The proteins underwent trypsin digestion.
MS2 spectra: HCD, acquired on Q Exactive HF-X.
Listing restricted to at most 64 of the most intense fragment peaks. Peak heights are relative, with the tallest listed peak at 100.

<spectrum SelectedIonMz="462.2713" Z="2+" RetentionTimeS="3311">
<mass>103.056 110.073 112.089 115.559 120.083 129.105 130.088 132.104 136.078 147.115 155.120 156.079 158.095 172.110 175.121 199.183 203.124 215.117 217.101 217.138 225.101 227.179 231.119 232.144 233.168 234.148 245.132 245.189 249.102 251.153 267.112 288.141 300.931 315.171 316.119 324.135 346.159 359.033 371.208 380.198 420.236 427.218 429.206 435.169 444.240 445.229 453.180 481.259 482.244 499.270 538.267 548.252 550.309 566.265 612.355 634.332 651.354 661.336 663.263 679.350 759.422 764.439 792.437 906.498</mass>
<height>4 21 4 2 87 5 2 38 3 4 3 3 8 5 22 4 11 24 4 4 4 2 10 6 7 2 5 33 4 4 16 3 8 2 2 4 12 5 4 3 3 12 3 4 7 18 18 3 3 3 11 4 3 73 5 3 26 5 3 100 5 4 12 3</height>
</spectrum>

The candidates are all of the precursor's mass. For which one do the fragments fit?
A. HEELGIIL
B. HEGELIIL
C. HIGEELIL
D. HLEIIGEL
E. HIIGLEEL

B - HEGELIIL.

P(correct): 99%
Fragment matches: b6 at 679.35, b5 at 566.27, y1 at 132.10, y2 at 245.19, a6 at 651.35, imm(H) at 110.07, b4 at 453.18, b2 at 267.11, b7 at 792.44, a5 at 538.27, b6-18 at 661.34, b2-18 at 249.10, b5-18 at 548.25, a7 at 764.44, b4-18 at 435.17, b3 at 324.14, internal EGEL at 429.21, internal EGE at 316.12, y2-18 at 227.18